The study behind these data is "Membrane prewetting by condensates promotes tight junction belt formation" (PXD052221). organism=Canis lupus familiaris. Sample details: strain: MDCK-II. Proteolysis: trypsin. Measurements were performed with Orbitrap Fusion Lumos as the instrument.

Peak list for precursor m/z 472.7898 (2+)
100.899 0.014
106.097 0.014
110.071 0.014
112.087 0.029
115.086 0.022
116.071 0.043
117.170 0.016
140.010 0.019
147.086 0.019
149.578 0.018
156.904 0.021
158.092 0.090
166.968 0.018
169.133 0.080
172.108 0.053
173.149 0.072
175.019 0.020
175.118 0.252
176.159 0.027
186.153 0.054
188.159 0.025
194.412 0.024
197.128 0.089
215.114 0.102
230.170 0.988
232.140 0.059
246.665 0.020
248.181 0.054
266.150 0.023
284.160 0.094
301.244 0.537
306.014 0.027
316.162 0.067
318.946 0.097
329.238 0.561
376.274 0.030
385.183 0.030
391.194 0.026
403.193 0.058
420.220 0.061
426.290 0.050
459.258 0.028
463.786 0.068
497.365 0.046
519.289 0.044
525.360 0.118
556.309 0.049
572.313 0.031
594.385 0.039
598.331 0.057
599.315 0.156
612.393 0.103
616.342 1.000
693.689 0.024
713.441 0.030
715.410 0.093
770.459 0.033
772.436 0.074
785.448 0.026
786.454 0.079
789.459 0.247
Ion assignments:
ion	m/z
imm. R-NH3	112.087
y1-NH3	158.092
int. PV-CO	169.133
y1	175.118
int. PV	197.128
y2-NH3	215.114
tag ion	230.170
y2	232.140
int. PVS-H2O	266.150
int. PVS	284.160
a1	301.244
y3-NH3	316.162
b1	329.238
y4-NH3	403.193
y4	420.220
b2	426.290
parent-H2O++	463.786
a3	497.365
y5	519.289
b3	525.360
b4-H2O	594.385
y6-H2O	598.331
y6-NH3	599.315
b4	612.393
y6	616.342
b5	713.441
b6	770.459
Peptide: (tmt)-VPVSTGR
ID confidence: 98%
Other candidates: n/a
Modified residues: a TMT 6/10/11-plex tag on the N-terminus; Elemental formula: C38[13C]4H74N11[15N]O12; Share of listed intensity explained: 77%; Backbone bonds with an ion: 6 of 6; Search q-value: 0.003; Observed mass: 943.565 Da; Stretches of unproven order: none